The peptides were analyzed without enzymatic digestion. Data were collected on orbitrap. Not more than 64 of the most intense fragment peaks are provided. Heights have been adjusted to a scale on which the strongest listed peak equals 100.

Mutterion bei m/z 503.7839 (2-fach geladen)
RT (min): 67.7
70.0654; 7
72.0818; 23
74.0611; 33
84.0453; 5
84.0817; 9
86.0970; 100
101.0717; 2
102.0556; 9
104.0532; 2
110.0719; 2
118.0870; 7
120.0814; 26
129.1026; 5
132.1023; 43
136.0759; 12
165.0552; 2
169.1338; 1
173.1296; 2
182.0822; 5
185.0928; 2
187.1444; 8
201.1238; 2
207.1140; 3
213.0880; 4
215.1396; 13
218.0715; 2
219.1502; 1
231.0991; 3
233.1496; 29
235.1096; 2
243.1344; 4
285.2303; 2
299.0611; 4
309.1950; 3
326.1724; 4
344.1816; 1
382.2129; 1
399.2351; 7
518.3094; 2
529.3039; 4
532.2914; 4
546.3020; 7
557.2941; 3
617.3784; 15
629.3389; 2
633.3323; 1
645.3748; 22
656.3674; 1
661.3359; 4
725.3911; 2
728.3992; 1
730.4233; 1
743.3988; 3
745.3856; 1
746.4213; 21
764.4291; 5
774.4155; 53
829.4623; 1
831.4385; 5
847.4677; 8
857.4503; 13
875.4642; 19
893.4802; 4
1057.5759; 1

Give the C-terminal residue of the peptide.
Leucine or isoleucine, symbol L/I.

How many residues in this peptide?
8 residues long.

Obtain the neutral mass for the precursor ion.
Multiplying (m/z − 1.00728) by 2 gives a neutral mass of 1005.553 Da.

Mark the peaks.
72.0818 = V immonium, 74.0611 = T immonium, 84.0453 = E-H2O immonium, 86.0970 = L/I immonium, 102.0556 = E immonium, 120.0814 = F immonium, 132.1023 = y1+, 213.0880 = int ET-H2O, 215.1396 = a2+, 231.0991 = int ET, 233.1496 = y2+, 243.1344 = b2+, 344.1816 = y3-H2O+, 382.2129 = b3-NH3+, 399.2351 = b3+, 518.3094 = a4+, 532.2914 = int ERFV, 546.3020 = b4+, 617.3784 = a5+, 645.3748 = b5+, 746.4213 = y6-H2O+, 764.4291 = y6+, 774.4155 = b6+, 847.4677 = a7+, 857.4503 = b7-H2O+, 875.4642 = b7+, 893.4802 = y7+

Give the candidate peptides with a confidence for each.
IERFVETL 99%

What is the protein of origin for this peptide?
A disintegrin and metalloproteinase with thrombospondin motifs 6 (ADAMTS6, Q9UKP5), residues 248 to 255.

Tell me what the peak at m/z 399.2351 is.
m/z 399.2351: b3+, the first 3 residues (IER), charge 1+.

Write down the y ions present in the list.
y1, y2, y6 and y7.